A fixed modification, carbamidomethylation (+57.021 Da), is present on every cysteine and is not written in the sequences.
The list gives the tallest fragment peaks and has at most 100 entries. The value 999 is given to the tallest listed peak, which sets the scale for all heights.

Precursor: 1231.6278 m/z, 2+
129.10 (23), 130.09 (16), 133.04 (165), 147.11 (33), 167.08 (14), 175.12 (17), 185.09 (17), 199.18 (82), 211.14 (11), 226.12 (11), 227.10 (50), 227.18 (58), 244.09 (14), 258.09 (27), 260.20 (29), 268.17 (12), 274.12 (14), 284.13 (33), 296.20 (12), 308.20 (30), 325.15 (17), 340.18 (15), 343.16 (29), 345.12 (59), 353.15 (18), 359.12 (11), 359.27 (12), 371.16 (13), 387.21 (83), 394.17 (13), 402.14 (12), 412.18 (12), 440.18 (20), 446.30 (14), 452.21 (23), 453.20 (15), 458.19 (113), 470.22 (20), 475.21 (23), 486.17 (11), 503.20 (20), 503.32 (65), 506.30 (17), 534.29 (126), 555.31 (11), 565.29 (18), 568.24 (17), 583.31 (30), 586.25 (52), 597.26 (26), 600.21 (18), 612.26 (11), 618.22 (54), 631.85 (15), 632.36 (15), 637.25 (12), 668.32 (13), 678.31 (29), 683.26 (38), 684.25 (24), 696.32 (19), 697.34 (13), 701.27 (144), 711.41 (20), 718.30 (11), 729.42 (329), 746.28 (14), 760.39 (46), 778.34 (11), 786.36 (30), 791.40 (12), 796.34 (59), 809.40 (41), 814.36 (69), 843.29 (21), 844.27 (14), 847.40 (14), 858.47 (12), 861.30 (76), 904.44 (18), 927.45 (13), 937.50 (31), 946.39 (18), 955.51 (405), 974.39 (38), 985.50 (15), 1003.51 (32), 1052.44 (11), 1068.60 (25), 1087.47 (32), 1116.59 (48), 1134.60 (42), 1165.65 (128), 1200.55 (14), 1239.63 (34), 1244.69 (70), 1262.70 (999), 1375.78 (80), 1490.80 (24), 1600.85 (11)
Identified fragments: y1 +K = 147.11 | y2 +L = 260.20 | y3 +V = 359.27 | y4 +S = 446.30 | y5 +G = 503.32 | y6 +E = 632.36 | y7 +P = 729.42 | y8 +E = 858.47 | y9 +P = 955.51 | y10 +L = 1068.60 | y11 +P = 1165.65 | y12 +P = 1262.70 | y12^2 = 631.85 | y13 +L = 1375.78 | y14 +D = 1490.80 | b2 +LI = 227.18 | b3 +C = 387.21 | b10 = 1087.47 | b11 +L = 1200.55 | y1-H2O = 129.10 | y1-NH3 = 130.09 | y7-H2O = 711.41 | y9-H2O = 937.50 | y12-H2O = 1244.69 | y15-H2O = 1600.85 | a2 = 199.18 | internal PS-H2O = 167.08 | internal PS = 185.09 | internal LP = 211.14 | internal PE = 227.10 | internal DQ = 244.09 | internal CP = 258.09 | internal IC = 274.12 | internal PEG = 284.13 | internal LPP = 308.20 | internal PSGT = 343.16 | internal CPS = 345.12 | internal DQD = 359.12 | internal PEGS = 371.16 | internal CPSG = 402.14 | internal PEPE = 453.20 | internal PSGTD = 458.19 | internal PEGSV = 470.22 | internal PPLPE = 534.29 | internal PEGSVL = 583.31 | internal PSGTDQ = 586.25 | internal PEPEGS = 597.26 | immonium C(cam) = 133.04
Ranked matches:
- LICPSGTDQDLPPLPEPEGSVLK, 99%
Theoretical neutral mass: 2461.2410 Da; Precursor mass error: +0.0 ppm; Matched intensity: 72%; Bond coverage: 16 of 22; Order not fixed by the main ion series: P4-Q9

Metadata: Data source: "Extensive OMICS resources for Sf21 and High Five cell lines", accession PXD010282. Organisms in this study: Spodoptera frugiperda and Trichoplusia ni. Conditions of this sample: strain: Sf21; material: cells; extract: tryptic peptides, high pH reversed-phase prefractionated; method: MaxQuant Andromeda peak list, HCD FTMS. Proteins were cut into peptides with trypsin. The software merged each recognised isotope cluster into one peak at charge 1.